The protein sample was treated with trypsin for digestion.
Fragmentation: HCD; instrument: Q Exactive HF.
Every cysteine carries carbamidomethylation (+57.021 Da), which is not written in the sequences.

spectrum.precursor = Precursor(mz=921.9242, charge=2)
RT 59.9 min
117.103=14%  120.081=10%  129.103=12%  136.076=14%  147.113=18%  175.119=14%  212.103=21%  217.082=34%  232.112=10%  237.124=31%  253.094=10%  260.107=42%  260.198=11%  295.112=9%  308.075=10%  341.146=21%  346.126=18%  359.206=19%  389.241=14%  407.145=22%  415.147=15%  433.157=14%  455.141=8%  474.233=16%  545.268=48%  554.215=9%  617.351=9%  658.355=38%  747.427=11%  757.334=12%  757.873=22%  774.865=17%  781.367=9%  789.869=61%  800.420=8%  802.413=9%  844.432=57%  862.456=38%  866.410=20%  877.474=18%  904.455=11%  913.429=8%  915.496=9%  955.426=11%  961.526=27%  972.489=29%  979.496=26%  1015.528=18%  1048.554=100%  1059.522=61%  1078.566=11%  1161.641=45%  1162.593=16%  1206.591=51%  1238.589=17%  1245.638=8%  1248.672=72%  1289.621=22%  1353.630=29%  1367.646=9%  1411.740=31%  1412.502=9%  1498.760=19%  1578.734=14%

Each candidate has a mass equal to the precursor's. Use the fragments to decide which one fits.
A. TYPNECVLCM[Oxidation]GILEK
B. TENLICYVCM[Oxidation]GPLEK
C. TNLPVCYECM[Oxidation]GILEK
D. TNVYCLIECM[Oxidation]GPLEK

Option A: TYPNECVLCM[Oxidation]GILEK. How many b and y ions match? 9 for A, 2 for B, 3 for C and 2 for D.

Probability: 98%
Peak labels:
y1: 147.113
y3: 389.241
y7: 866.410
y8: 979.496
y9: 1078.566
y10: 1238.589
y11: 1367.646
y13: 1578.734
y13++: 789.869
y1-H2O: 129.103
y7-CH4SO: 802.413
y8-CH4SO: 915.496
y13-CH4SO++: 757.873
y13-NH3++: 781.367
a2: 237.124
Y immonium: 136.076